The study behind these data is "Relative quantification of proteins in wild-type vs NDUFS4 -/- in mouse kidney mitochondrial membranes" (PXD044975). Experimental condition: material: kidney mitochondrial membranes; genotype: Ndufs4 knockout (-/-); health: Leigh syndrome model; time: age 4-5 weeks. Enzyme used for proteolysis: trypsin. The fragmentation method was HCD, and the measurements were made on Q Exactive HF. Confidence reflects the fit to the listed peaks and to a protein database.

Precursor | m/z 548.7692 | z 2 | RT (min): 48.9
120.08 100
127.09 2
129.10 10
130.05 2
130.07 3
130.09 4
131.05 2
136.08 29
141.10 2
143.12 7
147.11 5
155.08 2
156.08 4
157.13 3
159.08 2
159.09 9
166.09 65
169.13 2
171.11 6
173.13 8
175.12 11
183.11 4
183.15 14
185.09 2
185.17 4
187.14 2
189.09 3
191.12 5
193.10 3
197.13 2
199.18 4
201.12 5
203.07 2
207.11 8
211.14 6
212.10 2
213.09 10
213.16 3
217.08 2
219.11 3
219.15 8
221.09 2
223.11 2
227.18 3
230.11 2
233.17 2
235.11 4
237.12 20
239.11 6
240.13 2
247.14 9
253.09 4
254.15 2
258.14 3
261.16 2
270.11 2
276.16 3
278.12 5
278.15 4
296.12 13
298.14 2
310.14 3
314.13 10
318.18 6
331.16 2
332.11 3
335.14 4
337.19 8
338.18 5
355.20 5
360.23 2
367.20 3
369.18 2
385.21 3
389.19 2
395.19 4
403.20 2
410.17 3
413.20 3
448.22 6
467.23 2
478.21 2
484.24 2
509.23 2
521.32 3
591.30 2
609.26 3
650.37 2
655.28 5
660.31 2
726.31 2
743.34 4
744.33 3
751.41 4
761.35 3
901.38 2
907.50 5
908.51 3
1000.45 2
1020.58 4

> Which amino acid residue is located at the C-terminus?
The residue is phenylalanine (F).

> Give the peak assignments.
m/z 120.08: imm(F)
m/z 136.08: imm(Y)
m/z 143.12: a2
m/z 166.09: y1
m/z 171.11: b2
m/z 173.13: internal TV-CO
m/z 183.11: internal TV-H2O
m/z 185.09: internal PD-CO
m/z 189.09: internal DT-CO
m/z 193.10: internal GY-CO
m/z 201.12: internal TV
m/z 212.10: internal NP
m/z 213.09: internal PD
m/z 217.08: internal DT
m/z 219.11: y2-H2O
m/z 221.09: internal GY
m/z 237.12: y2
m/z 278.12: internal YN
m/z 296.12: internal PDT-H2O
m/z 314.13: internal PDT
m/z 318.18: y3-H2O
m/z 335.14: internal GYN
m/z 413.20: internal PDTV
m/z 448.22: b4
m/z 484.24: internal PDTVA
m/z 743.34: b7-H2O
m/z 744.33: b7-NH3

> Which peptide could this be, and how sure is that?
IGYNPDTVAF
Estimated confidence: 99%

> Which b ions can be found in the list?
b2 and b4.